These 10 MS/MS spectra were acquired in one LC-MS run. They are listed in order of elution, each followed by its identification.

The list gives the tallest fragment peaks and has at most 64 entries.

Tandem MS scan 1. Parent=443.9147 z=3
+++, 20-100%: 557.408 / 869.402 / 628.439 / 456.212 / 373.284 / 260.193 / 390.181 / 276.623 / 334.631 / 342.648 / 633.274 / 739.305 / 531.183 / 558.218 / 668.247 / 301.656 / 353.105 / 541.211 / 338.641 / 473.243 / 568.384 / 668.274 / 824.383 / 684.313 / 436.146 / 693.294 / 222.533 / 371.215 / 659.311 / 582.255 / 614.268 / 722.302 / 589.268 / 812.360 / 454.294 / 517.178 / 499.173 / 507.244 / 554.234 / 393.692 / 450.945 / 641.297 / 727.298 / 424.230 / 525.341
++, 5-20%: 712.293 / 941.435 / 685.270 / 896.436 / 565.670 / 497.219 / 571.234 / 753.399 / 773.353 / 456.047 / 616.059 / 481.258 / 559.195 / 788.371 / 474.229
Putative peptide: QKTDDNALAILK
P(correct): 90%
Elemental formula: C57H100N16O20
Matched intensity: 30%
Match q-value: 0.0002
Protein's organism: Flavobacterium johnsoniae
Annotation:
260.193,y2 +LK
373.284,y3 +I
557.408,y5 +LA
628.439,y6 +A
473.243,b4
773.353,b7 +DNA
456.212,b4-NH3
571.234,b5-NH3
684.313,b6-H2O
685.270,b6-NH3
342.648,b6-H2O²⁺
869.402,b8-NH3

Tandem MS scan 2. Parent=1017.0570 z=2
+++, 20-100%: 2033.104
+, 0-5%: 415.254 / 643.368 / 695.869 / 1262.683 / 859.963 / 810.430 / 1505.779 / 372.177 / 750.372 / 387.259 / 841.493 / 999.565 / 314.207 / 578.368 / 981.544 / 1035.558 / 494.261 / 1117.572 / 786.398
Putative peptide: TTLVLDQNLANQGSFGVKK
P(correct): 90%
Elemental formula: C89H149N25O29
Matched intensity: 89%
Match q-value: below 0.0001
Protein's organism: Flavobacterium johnsoniae
Annotation:
578.368,y5
1035.558,y10
1262.683,y12 +NL
695.869,y13²⁺ +Q
1505.779,y14 +D
415.254,b4
643.368,b6 +LD
981.544,b9-NH3
387.259,a4
2033.104,prec

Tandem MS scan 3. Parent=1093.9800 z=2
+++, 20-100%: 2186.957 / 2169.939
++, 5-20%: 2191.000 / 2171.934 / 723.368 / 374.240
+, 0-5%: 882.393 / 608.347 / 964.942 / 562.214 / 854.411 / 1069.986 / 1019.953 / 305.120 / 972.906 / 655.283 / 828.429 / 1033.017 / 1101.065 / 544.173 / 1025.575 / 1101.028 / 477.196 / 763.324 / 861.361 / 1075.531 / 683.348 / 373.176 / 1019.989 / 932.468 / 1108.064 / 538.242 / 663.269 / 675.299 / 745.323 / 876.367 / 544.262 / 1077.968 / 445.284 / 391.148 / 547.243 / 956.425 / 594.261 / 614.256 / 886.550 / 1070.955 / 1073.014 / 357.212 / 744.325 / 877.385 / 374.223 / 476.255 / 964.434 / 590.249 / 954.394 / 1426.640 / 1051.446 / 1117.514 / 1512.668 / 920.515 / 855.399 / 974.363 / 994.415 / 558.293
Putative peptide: MQMNGLSNDQDVMDYALNK
P(correct): 99%
Elemental formula: C89H143N25O33S3
Matched intensity: 53%
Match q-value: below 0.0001
Protein's organism: Flavobacterium johnsoniae
Annotation:
374.240,y3 +LNK
445.284,y4 +A
608.347,y5 +Y
723.368,y6 +D
854.411,y7 +M
1512.668,y13
964.434,y17²⁺
391.148,b3 +MQM
562.214,b5 +NG
675.299,b6 +L
876.367,b8 +SN
357.212,y3-NH3
1019.953,y18-NH3²⁺
744.325,b7-H2O
974.363,b9-NH3
2186.957,prec

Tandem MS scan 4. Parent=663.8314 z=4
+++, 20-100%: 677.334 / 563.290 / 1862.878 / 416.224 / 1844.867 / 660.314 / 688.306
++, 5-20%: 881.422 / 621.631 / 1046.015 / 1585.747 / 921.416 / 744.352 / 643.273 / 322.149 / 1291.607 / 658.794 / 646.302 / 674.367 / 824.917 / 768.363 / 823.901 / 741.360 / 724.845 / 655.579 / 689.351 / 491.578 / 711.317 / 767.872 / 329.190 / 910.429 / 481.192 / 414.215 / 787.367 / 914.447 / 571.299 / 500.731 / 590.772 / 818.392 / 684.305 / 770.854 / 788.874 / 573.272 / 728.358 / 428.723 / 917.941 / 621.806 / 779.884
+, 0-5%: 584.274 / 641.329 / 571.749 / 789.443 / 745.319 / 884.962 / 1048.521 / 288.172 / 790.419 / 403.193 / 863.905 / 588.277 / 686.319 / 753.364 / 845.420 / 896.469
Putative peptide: YLYDHLDKDQLEIDTINFSGPR
P(correct): 90%
Elemental formula: C119H178N30O39
Matched intensity: 54%
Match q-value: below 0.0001
Annotation:
329.190,y3 +GPR
416.224,y4 +S
563.290,y5 +F
677.334,y6 +N
790.419,y7 +I
403.193,b6²⁺
1048.521,b8 +DK
1291.607,b10 +DQ
646.302,b10²⁺
823.901,b13²⁺ +LEI
881.422,b14²⁺ +D
1862.878,b15 +T
621.631,b15³⁺
660.314,y6-NH3
787.367,b6-H2O
573.272,b9-H2O²⁺
1844.867,b15-H2O

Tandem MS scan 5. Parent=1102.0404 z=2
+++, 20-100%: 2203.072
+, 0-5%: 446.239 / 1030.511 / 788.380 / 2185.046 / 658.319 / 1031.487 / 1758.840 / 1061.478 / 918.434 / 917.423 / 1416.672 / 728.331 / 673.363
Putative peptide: LGFQPDEC(cam)LIIEDNQNGIK
P(correct): 90%
Elemental formula: C95H151N25O33S
Matched intensity: 93%
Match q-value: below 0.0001
Protein's organism: Flavobacterium johnsoniae
Annotation:
673.363,y6
788.380,y7 +D
917.423,y8 +E
1030.511,y9 +I
446.239,b4
658.319,b6 +PD
2203.072,prec
918.434,y8 M+1

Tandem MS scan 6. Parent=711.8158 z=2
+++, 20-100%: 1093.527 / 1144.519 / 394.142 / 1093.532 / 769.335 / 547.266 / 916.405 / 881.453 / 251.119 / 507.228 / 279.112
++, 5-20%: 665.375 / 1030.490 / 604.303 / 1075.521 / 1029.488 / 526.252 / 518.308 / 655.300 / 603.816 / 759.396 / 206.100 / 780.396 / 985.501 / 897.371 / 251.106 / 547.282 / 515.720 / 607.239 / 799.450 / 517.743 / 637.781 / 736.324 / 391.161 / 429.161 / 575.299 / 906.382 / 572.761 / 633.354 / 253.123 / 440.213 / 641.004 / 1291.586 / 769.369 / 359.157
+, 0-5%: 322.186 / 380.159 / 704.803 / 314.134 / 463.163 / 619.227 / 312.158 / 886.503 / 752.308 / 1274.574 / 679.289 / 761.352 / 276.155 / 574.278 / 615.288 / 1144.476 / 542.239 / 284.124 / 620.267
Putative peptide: MFDLFNESYEK
P(correct): 99%
Elemental formula: C65H91N13O21S
Matched intensity: 42%
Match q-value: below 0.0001
Protein's organism: Flavobacterium johnsoniae
Annotation:
276.155,y2 +EK
526.252,y4 +SY
655.300,y5 +E
769.335,y6 +N
916.405,y7 +F
1029.488,y8 +L
1144.519,y9 +D
572.761,y9²⁺
1291.586,y10 +F
279.112,b2 +MF
394.142,b3 +D
507.228,b4 +L
897.371,b7 +FNE
752.308,y6-NH3
1274.574,y10-NH3
637.781,y10-NH3²⁺
251.119,a2
391.161,int(FNE)
Probable second peptide in the scan: TDIPDTDFPVFR (2+, m/z 711.85): y2 322.186, y4 518.308, y5 665.375, y7 881.453, y9 1093.532

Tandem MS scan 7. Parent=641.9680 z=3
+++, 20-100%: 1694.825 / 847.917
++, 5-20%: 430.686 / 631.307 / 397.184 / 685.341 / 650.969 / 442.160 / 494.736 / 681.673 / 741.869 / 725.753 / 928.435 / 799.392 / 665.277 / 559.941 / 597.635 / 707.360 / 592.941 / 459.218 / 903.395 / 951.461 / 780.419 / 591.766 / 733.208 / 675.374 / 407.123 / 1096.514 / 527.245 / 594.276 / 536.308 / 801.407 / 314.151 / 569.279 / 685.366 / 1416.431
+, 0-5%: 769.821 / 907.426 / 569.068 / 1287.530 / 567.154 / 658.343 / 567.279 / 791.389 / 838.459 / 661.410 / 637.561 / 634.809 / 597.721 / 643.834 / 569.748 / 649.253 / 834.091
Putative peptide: DNPDLTERFELMVC(cam)GK
P(correct): 90%
Elemental formula: C81H130N22O28S2
Matched intensity: 43%
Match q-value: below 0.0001
Protein's organism: Flavobacterium johnsoniae
Annotation:
594.276,y5
707.360,y6 +L
634.809,y10²⁺
685.341,y11²⁺ +T
741.869,y12²⁺ +L
799.392,y13²⁺ +D
1694.825,y14 +P
847.917,y14²⁺
442.160,b4

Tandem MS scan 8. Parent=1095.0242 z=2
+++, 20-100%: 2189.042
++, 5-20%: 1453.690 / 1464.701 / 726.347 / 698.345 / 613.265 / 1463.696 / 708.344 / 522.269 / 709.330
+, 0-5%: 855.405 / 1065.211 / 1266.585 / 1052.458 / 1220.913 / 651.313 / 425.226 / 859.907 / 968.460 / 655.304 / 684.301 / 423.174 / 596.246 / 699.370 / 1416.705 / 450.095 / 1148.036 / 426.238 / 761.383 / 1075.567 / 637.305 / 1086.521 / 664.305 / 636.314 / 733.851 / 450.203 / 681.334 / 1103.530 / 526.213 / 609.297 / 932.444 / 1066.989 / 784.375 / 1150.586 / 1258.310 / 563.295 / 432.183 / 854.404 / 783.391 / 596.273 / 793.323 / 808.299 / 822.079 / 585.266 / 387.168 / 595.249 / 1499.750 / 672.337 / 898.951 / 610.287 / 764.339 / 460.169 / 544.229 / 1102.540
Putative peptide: YYAGSALPTYTFAFNPSYR
P(correct): 90%
Elemental formula: C105H141N23O29
Matched intensity: 54%
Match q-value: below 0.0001
Annotation:
522.269,y4
636.314,y5 +N
783.391,y6 +F
854.404,y7 +A
1102.540,y9 +TF
1463.696,y12 +PTY
613.265,b6
726.347,b7 +L
595.249,b6-H2O
708.344,b7-H2O
585.266,a6
1086.521,prec-NH3²⁺
2189.042,prec
1464.701,y12 M+1

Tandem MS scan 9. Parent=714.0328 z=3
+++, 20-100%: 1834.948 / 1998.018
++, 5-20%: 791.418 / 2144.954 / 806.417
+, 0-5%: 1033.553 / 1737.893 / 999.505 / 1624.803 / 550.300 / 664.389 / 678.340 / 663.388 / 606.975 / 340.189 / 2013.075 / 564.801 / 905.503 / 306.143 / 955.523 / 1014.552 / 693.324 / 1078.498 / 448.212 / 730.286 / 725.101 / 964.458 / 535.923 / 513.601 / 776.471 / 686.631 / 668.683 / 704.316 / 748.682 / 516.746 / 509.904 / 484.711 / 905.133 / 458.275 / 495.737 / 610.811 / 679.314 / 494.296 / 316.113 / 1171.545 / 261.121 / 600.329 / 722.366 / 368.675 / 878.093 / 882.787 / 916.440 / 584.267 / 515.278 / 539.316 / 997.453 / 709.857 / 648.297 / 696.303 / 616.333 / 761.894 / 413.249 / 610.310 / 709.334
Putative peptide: AAYPLEYIADNKFWPSVR
P(correct): 90%
Elemental formula: C102H146N24O27
Matched intensity: 60%
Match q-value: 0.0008
Protein's organism: Flavobacterium johnsoniae
Annotation:
458.275,y4
791.418,y6 +FW
1033.553,y8 +NK
610.310,y10²⁺ +AD
1624.803,y13 +EYI
1737.893,y14 +L
1834.948,y15 +P
1998.018,y16 +Y
999.505,y16²⁺
306.143,b3 +AAY
261.121,int(YP)
616.333,int(PLEYI)
610.811,y10²⁺ M+1

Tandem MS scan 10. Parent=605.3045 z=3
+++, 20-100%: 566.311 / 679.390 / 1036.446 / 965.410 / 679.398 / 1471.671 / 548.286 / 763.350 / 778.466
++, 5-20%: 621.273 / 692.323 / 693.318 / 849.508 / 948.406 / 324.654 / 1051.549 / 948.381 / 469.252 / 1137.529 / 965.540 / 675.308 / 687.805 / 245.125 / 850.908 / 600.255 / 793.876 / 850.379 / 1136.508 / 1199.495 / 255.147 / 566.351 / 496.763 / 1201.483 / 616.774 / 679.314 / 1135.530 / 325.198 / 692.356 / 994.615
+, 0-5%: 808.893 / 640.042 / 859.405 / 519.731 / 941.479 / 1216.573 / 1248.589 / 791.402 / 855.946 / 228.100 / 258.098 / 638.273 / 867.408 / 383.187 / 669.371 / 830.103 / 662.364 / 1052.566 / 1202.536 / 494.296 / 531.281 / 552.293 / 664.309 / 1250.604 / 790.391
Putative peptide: RDYWAASDAVLPFFR
P(correct): 99%
Elemental formula: C86H120N22O22
Matched intensity: 51%
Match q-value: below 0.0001
Protein's organism: Flavobacterium johnsoniae
Annotation:
469.252,y3 +FFR
566.311,y4 +P
679.390,y5 +L
778.466,y6 +V
849.508,y7 +A
1051.549,y9 +SD
621.273,b4
692.323,b5 +A
763.350,b6 +A
850.379,b7 +S
965.410,b8 +D
1036.446,b9 +A
1135.530,b10 +V
1248.589,b11 +L
662.364,y5-NH3
948.381,b8-NH3

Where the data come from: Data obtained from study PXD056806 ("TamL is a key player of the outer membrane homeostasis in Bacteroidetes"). The sample originates from Flavobacterium johnsoniae. Sample details: medium: CYE medium. Protein digestion was performed with trypsin. Note that the instrument was timsTOF Pro.